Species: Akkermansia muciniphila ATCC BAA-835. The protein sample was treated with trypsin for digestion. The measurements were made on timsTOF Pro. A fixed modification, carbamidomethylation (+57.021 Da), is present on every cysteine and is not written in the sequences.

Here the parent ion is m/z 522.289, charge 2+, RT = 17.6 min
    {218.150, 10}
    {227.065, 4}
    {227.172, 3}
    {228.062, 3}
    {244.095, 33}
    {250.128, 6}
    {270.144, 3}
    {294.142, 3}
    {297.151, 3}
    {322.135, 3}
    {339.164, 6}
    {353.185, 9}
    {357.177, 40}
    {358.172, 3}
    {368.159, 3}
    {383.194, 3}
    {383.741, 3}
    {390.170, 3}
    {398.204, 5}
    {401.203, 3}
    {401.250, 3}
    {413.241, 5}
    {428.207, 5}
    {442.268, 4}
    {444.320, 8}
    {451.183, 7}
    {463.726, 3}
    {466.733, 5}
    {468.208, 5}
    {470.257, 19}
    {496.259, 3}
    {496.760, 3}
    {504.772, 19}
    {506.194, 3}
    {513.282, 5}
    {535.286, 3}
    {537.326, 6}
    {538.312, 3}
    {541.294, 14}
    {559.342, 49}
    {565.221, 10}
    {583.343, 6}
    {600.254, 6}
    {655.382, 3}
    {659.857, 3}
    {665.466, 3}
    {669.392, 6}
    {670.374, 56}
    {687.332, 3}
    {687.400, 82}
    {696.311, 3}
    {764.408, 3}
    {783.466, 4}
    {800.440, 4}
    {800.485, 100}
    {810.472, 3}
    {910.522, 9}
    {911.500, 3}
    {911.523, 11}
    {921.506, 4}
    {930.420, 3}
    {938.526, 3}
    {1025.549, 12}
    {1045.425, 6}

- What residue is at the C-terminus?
  Lysine (K)

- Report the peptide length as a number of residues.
  9 amino acid residues.

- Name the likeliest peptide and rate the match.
  DQLQDLLAK 99%

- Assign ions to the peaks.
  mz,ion
218.150,y2
444.320,y4
559.342,y5
687.400,y6
800.485,y7
244.095,b2
357.177,b3
600.254,b5
669.392,y6-18
670.374,y6-17
783.466,y7-17
910.522,y8-18
911.523,y8-17
227.065,b2-17
339.164,b3-18
468.208,b4-17
696.311,b6-17
513.282,precursor-18^2
413.241,int. DLLA
470.257,int. LQDL

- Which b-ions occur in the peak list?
  b2, b3 and b5.

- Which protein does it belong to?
  Transcription antitermination protein NusB (nusB, B2UNF0), residues 86 to 94.

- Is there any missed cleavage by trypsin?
  It has none.

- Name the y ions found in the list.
  y2, y4, y5, y6 and y7.